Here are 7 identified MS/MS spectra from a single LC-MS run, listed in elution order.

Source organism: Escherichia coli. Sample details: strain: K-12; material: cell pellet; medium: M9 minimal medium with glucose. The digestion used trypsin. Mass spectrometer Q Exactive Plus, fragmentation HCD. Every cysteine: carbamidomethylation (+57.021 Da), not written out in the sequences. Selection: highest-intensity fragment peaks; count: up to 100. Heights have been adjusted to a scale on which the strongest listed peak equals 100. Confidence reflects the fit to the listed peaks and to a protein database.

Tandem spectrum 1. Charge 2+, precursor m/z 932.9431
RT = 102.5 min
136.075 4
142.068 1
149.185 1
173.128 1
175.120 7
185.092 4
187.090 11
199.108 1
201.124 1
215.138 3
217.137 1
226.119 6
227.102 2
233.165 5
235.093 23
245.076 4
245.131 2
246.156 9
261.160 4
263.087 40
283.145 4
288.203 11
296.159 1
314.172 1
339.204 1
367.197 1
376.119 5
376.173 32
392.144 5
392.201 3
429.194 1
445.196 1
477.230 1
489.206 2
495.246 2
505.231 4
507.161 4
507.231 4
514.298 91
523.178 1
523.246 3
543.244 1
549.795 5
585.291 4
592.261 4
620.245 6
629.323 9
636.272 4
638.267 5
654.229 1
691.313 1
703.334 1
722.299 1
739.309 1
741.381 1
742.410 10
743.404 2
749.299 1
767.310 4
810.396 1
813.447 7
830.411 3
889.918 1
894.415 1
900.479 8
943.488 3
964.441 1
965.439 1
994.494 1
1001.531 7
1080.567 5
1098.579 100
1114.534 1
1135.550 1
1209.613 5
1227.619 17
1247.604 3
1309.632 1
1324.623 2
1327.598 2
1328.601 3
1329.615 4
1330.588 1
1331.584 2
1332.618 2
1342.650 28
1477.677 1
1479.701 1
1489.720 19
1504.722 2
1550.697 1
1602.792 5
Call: MMLFDEPTSALDPELR (confident)
Backbone bonds with an ion: 13 of 15; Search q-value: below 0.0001; Observed mass: 1863.872 Da; Order not fixed by the main ion series: P13-E14
Fragment matches:
- 175.120: y1
- 288.203: y2
- 514.298: y4
- 629.323: y5
- 742.410: y6
- 813.447: y7
- 900.479: y8
- 1001.531: y9
- 1098.579: y10
- 549.795: y10^2
- 1227.619: y11
- 1342.650: y12
- 1489.720: y13
- 1602.792: y14
- 263.087: b2
- 376.173: b3
- 523.246: b4
- 638.267: b5
- 767.310: b6
- 1080.567: y10-18
- 1209.613: y11-18
- 245.076: b2-18
- 505.231: b4-18
- 749.299: b6-18
- 235.093: a2
- 495.246: a4
- 199.108: int PT
- 217.137: int ML-28
- 227.102: int EP
- 233.165: int LF-28
- 245.131: int ML
- 261.160: int LF
- 392.144: int FDE
- 392.201: int MLF
- 507.231: int MLFD
- 585.291: int PTSALD

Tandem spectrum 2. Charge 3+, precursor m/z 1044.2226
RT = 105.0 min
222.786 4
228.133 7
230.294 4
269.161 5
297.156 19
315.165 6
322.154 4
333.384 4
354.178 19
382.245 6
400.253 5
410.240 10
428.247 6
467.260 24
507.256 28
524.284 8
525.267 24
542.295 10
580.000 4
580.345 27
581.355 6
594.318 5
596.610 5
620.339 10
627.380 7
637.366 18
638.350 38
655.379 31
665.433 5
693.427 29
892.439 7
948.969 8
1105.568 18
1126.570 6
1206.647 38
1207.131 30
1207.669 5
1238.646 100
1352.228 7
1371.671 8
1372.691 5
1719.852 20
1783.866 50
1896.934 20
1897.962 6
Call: GGTVLNIPQQLILPDTVHEGIVINSAEM[+15.9949]R (probable)
Backbone bonds with an ion: 9 of 28; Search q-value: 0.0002; Observed mass: 3129.646 Da; Order not fixed by the main ion series: G1-V4, P8-I12, P14-V17, H18-E19, G20-E27, M28-R29
Fragment matches:
- 322.154: y2
- 1105.568: y10
- 1371.671: y12
- 1783.866: y16
- 892.439: y16^2
- 1896.934: y17
- 948.969: y17^2
- 1238.646: y22^2
- 1352.228: y24^2
- 315.165: b4
- 428.247: b5
- 542.295: b6
- 655.379: b7
- 1206.647: y22-64^2
- 297.156: b4-18
- 410.240: b5-18
- 524.284: b6-18
- 525.267: b6-17
- 637.366: b7-18
- 638.350: b7-17
- 400.253: a5
- 627.380: a7
- 228.133: int LN
- 354.178: int PQQ
- 467.260: int IPQQ
- 580.345: int PQQLI
- 693.427: int PQQLIL

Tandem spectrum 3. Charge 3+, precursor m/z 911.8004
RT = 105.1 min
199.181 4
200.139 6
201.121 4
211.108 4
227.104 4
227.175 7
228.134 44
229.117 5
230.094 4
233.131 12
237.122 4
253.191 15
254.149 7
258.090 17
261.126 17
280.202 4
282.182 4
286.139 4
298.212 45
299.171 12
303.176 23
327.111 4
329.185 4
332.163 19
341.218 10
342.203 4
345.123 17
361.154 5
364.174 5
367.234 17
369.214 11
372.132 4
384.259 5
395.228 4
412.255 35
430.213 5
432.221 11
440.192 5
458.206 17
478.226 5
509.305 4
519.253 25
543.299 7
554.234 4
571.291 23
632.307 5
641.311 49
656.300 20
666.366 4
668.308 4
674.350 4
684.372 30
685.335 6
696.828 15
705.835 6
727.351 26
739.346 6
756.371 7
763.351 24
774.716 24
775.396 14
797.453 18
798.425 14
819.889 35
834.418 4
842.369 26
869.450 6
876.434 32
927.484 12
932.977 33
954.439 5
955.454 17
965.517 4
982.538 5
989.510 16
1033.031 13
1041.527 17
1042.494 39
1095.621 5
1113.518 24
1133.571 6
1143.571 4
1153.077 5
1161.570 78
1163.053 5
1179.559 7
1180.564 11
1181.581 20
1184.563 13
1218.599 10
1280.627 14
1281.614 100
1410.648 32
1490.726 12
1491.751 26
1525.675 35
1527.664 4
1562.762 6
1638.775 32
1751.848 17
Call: ALLNPCSLLLLDEPAASLDAHSEQR (confident)
Backbone bonds with an ion: 21 of 24; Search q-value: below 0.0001; Observed mass: 2732.379 Da; Order not fixed by the main ion series: A1-L3, Q24-R25
Fragment matches:
- 303.176: y2
- 432.221: y3
- 519.253: y4
- 656.300: y5
- 727.351: y6
- 364.174: y6^2
- 842.369: y7
- 955.454: y8
- 478.226: y8^2
- 1042.494: y9
- 1113.518: y10
- 1184.563: y11
- 1281.614: y12
- 641.311: y12^2
- 1410.648: y13
- 705.835: y13^2
- 1525.675: y14
- 763.351: y14^2
- 1638.775: y15
- 819.889: y15^2
- 1751.848: y16
- 876.434: y16^2
- 932.977: y17^2
- 989.510: y18^2
- 1033.031: y19^2
- 1161.570: y21^2
- 1218.599: y22^2
- 298.212: b3
- 412.255: b4
- 509.305: b5
- 756.371: b7
- 869.450: b8
- 982.538: b9
- 1095.621: b10
- 632.307: y12-18^2
- 696.828: y13-18^2
- 1153.077: y21-17^2
- 280.202: b3-18
- 395.228: b4-17
- 739.346: b7-17
- 965.517: b9-17
- 384.259: a4
- 199.181: int LL-28
- 200.139: int LN-28
- 201.121: int SL
- 227.104: int EP
- 227.175: int LL
- 228.134: int LN
- 229.117: int LD
- 230.094: int PC-28
- 258.090: int PC
- 327.111: int PCS-18
- 341.218: int LLN
- 342.203: int LLD
- 345.123: int PCS
- 361.154: int CSL
- 372.132: int NPC
- 458.206: int PCSL
- 571.291: int PCSLL
- 684.372: int PCSLLL

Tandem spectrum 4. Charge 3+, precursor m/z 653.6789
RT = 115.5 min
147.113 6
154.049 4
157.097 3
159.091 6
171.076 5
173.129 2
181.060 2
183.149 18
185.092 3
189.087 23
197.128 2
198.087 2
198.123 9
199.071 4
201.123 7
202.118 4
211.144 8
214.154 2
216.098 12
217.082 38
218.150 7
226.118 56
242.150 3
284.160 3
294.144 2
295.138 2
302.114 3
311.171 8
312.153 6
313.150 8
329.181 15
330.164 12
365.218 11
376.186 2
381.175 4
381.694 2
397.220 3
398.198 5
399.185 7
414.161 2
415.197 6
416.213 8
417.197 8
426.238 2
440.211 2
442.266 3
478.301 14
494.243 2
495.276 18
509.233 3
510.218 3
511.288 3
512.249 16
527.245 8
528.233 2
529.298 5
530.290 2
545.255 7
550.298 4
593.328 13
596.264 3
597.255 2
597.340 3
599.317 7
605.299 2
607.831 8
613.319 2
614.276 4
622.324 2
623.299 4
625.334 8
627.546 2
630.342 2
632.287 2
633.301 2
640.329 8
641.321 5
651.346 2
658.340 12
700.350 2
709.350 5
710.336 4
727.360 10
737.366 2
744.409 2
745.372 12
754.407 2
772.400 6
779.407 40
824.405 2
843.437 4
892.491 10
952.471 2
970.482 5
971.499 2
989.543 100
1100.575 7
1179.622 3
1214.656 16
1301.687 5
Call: SELSQLSPQPLWDIFAK (confident)
Backbone bonds with an ion: 14 of 16; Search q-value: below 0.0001; Observed mass: 1958.015 Da; Order not fixed by the main ion series: S1-E2, P8-Q9
Fragment matches:
- 147.113: y1
- 218.150: y2
- 365.218: y3
- 478.301: y4
- 593.328: y5
- 779.407: y6
- 892.491: y7
- 989.543: y8
- 495.276: y8^2
- 1214.656: y10
- 607.831: y10^2
- 1301.687: y11
- 651.346: y11^2
- 217.082: b2
- 330.164: b3
- 417.197: b4
- 545.255: b5
- 658.340: b6
- 745.372: b7
- 970.482: b9
- 201.123: y2-17
- 381.694: y6-17^2
- 1100.575: y9-17
- 550.298: y9-18^2
- 599.317: y10-17^2
- 199.071: b2-18
- 312.153: b3-18
- 399.185: b4-18
- 527.245: b5-18
- 528.233: b5-17
- 640.329: b6-18
- 727.360: b7-18
- 824.405: b8-18
- 952.471: b9-18
- 189.087: a2
- 630.342: a6
- 157.097: int SP-28
- 183.149: int PL-28
- 185.092: int SP
- 198.087: int SQ-18
- 198.123: int PQ-28
- 211.144: int PL
- 214.154: int QL-28
- 216.098: int SQ
- 226.118: int PQ
- 242.150: int QL
- 295.138: int SPQ-18
- 302.114: int WD
- 311.171: int LSQ-18
- 313.150: int SPQ
- 329.181: int LSQ
- 376.186: int DIF
- 397.220: int PLW
- 415.197: int LWD
- 416.213: int SQLS
- 442.266: int LSQL
- 512.249: int PLWD
- 625.334: int PLWDI
- 772.400: int PLWDIF
- 159.091: Imm-W

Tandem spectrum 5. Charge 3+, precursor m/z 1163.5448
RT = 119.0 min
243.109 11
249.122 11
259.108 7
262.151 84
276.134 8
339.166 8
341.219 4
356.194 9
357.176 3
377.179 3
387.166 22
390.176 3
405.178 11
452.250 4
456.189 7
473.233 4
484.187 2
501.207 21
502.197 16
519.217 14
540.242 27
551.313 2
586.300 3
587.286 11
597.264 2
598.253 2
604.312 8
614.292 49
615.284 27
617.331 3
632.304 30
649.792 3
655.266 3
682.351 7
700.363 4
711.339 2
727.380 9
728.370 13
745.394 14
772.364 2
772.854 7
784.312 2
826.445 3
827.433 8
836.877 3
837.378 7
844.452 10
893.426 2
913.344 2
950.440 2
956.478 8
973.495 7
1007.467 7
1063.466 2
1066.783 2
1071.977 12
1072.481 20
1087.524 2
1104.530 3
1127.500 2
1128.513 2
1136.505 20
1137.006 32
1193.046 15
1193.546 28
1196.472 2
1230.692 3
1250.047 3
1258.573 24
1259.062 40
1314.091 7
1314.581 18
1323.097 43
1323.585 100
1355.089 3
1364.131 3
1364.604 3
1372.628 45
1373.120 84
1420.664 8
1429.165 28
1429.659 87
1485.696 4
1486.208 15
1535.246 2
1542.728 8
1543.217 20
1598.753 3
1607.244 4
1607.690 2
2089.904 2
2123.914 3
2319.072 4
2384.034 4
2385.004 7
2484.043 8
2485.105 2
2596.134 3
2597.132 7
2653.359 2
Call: EFQNLLVEMLEENNIEFVRVEEEDYDSR (confident)
Backbone bonds with an ion: 20 of 27; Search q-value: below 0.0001; Observed mass: 3487.613 Da; Order not fixed by the main ion series: E1-Q3, F17-E21, S27-R28
Fragment matches:
- 262.151: y2
- 377.179: y3
- 540.242: y4
- 655.266: y5
- 784.312: y6
- 913.344: y7
- 772.364: y12^2
- 836.877: y13^2
- 893.426: y14^2
- 950.440: y15^2
- 1007.467: y16^2
- 1071.977: y17^2
- 1136.505: y18^2
- 1193.046: y19^2
- 1258.573: y20^2
- 1323.097: y21^2
- 1372.628: y22^2
- 1429.165: y23^2
- 1485.696: y24^2
- 1542.728: y25^2
- 405.178: b3
- 519.217: b4
- 632.304: b5
- 745.394: b6
- 844.452: b7
- 973.495: b8
- 1104.530: b9
- 1063.466: y17-17^2
- 1127.500: y18-18^2
- 1250.047: y20-17^2
- 1314.091: y21-18^2
- 1314.581: y21-17^2
- 1364.131: y22-17^2
- 1420.664: y23-17^2
- 259.108: b2-18
- 387.166: b3-18
- 501.207: b4-18
- 502.197: b4-17
- 614.292: b5-18
- 615.284: b5-17
- 727.380: b6-18
- 728.370: b6-17
- 826.445: b7-18
- 827.433: b7-17
- 956.478: b8-17
- 1087.524: b9-17
- 249.122: a2
- 604.312: a5
- 243.109: int QN
- 276.134: int FQ
- 339.166: int NIE-18
- 341.219: int NLL
- 356.194: int QNL
- 357.176: int NIE
- 390.176: int FQN
- 1072.481: y17^2 13C
- 1137.006: y18^2 13C
- 1193.546: y19^2 13C
- 1373.120: y22^2 13C
- 1429.659: y23^2 13C
- 1543.217: y25^2 13C

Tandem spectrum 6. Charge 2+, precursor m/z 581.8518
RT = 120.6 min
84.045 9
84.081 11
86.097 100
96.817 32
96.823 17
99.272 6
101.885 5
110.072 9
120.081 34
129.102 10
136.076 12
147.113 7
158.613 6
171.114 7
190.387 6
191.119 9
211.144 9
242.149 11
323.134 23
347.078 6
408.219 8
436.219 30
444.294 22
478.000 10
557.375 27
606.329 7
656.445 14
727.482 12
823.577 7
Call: [-17.0265]-QNPLAVLGVLR (confident)
Backbone bonds with an ion: 5 of 10; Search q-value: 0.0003; Observed mass: 1161.689 Da; Order not fixed by the main ion series: Q1-P3, G8-R11
Fragment matches:
- 444.294: y4
- 557.375: y5
- 656.445: y6
- 727.482: y7
- 323.134: b3
- 436.219: b4
- 606.329: b6
- 84.045: a1
- 171.114: int AV
- 211.144: int PL
- 86.097: Imm-L/I

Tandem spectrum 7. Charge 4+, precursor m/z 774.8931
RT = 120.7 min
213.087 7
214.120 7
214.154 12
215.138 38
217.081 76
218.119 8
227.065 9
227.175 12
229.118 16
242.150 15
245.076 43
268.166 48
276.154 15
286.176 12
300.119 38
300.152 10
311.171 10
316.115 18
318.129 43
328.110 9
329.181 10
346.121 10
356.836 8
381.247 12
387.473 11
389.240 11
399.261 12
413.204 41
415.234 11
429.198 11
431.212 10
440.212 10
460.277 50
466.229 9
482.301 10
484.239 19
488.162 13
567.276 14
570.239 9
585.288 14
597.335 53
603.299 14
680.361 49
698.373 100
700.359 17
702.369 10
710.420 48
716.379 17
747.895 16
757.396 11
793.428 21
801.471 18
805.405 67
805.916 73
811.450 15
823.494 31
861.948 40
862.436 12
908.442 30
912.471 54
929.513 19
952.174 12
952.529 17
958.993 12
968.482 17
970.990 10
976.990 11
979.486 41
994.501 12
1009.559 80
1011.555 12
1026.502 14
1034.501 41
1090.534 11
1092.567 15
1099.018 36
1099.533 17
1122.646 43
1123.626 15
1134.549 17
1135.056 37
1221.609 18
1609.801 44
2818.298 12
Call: SETIATLLAEDETLDENELGEILHAIEK (confident)
Backbone bonds with an ion: 22 of 27; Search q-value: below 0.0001; Observed mass: 3095.543 Da; Order not fixed by the main ion series: S1-E2, A5-T6, E16-E18, E27-K28
Fragment matches:
- 276.154: y2
- 389.240: y3
- 460.277: y4
- 597.335: y5
- 710.420: y6
- 823.494: y7
- 952.529: y8
- 1009.559: y9
- 1122.646: y10
- 747.895: y13^2
- 1609.801: y14
- 805.405: y14^2
- 861.948: y15^2
- 912.471: y16^2
- 976.990: y17^2
- 1034.501: y18^2
- 1099.018: y19^2
- 1134.549: y20^2
- 217.081: b2
- 318.129: b3
- 431.212: b4
- 603.299: b6
- 716.379: b7
- 968.482: y17-17^2
- 300.119: b3-18
- 413.204: b4-18
- 484.239: b5-18
- 585.288: b6-18
- 698.373: b7-18
- 811.450: b8-18
- 215.138: int TI
- 227.065: int ED-18
- 227.175: int LL
- 229.118: int LD
- 245.076: int ED
- 268.166: int TIA-18
- 286.176: int TIA
- 300.152: int ELG
- 316.115: int AED
- 346.121: int DET
- 399.261: int IATL
- 429.198: int LAED
- 488.162: int DENE
- 1135.056: y20^2 13C